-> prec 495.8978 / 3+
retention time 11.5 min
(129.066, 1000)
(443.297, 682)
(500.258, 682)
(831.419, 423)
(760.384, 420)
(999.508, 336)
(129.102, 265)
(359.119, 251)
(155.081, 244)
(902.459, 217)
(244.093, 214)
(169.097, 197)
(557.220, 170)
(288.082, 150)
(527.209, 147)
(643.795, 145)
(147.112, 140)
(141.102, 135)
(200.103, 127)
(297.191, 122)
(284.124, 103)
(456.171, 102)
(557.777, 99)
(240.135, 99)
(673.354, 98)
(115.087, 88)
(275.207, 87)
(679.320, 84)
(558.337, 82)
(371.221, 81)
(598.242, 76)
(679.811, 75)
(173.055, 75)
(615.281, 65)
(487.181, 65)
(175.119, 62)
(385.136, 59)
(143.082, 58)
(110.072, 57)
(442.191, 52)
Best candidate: GAAGDDPAASDDPAKK
Probability: 0.99
PTMs: none; Calculated monoisotopic mass: 1484.6743 Da; Intensity explained: 88%; Bonds covered: 12 of 15; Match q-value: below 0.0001; Source protein: Isoamylase (iam, Q0RNW9); Neutral mass: 1484.672 Da; Residues whose order the peaks leave open: G1-A2, P13-A14
Ion assignments: 147.11 = y1; 275.21 = y2; 443.30 = y4; 673.35 = y6; 760.38 = y7; 831.42 = y8; 902.46 = y9; 999.51 = y10; 500.26 = y10²⁺; 557.78 = y11²⁺; 615.28 = y12²⁺; 643.80 = y13²⁺; 679.32 = y14²⁺; 129.07 = b2; 200.10 = b3; 487.18 = b6; 129.10 = y1-H2O; 115.09 = internal AA-CO; 141.10 = internal PA-CO; 143.08 = internal AA; 169.10 = internal PA; 173.06 = internal GD; 240.14 = internal PAA; 244.09 = internal AGD; 284.12 = internal DPA; 288.08 = internal GDD; 297.19 = internal PAK; 359.12 = internal AGDD; 385.14 = internal GDDP; 442.19 = internal PAASD; 557.22 = internal PAASDD

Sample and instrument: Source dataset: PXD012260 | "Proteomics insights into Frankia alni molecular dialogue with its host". Source species: Frankia alni ACN14a. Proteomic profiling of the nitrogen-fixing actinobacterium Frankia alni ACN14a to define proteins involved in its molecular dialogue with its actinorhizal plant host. Conditions of this sample: strain: ACN14a. Proteins were proteolysed with trypsin. The mass spectrometer used for acquisition was Q Exactive.